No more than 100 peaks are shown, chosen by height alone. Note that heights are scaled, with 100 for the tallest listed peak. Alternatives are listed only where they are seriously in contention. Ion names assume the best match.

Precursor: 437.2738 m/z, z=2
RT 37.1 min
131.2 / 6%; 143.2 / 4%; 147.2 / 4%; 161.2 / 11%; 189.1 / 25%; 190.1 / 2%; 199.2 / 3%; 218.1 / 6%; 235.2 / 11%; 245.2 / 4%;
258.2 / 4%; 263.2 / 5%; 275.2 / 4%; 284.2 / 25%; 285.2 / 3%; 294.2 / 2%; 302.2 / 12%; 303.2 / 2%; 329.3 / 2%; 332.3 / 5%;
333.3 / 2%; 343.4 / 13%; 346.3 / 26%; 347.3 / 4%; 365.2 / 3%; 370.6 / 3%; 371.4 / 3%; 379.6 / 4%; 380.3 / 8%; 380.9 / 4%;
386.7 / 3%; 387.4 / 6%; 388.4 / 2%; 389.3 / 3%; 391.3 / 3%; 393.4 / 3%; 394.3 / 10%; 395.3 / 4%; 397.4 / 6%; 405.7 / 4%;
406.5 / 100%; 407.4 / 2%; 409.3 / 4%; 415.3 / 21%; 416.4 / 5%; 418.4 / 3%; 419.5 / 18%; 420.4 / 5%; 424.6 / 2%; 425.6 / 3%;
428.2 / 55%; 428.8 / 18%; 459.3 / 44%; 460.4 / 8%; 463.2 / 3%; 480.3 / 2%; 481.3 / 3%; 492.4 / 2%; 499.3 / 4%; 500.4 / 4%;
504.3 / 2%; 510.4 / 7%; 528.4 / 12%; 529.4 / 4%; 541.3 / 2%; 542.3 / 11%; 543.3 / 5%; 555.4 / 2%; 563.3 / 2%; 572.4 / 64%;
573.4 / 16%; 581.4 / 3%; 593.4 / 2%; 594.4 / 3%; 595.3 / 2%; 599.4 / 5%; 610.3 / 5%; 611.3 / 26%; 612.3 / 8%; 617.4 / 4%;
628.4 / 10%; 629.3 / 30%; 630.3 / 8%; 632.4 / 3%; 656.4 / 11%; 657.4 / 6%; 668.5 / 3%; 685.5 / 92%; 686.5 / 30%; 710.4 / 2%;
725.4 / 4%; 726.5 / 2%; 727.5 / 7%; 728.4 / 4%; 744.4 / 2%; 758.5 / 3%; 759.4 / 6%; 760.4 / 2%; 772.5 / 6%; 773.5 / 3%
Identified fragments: 685.5 (y6); 572.4 (y5); 428.2 (prec-H2O 2+); 459.3 (y4); 686.5 (y6 isotope); 346.3 (y3); 189.1 (b2); 284.2 (b3-H2O); 415.3 (b4); 573.4 (y5 isotope); 343.4 (y6 2+); 302.2 (b3); 528.4 (b5); 161.2 (a2); 460.4 (y4 isotope); 510.4 (b5-H2O); 727.5 (b7); 772.5 (y7); 416.4 (b4 isotope); 599.4 (b6); 147.2 (y1); 529.4 (b5 isotope); 728.4 (b7 isotope); 258.2 (y2-NH3); 275.2 (y2); 581.4 (b6-H2O); 773.5 (y7 isotope); 668.5 (y6-NH3); 710.4 (b7-NH3); 329.3 (y3-NH3)
Potential peptides:
#1 TSLLLAQK, probability 99%
Modified residues: none
Molecular formula: C39H72N10O12
Calculated mass: 872.5331 Da
Share of listed intensity explained: 53%
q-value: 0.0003
Organism: Clostridioides difficile

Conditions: Organism: Clostridioides difficile 630. Experimental condition: strain: 630Δerm; material: cells; extract: cytosolic protein fraction; medium: brain heart infusion (BHI) complex medium; time: late exponential phase; internal standard: 15N-labelled cells grown on 15N-CDCM. Digestion was done with trypsin. The fragmentation method was CID, and the measurements were made on LTQ Orbitrap Velos. Fragment tolerance: 0.5 m/z.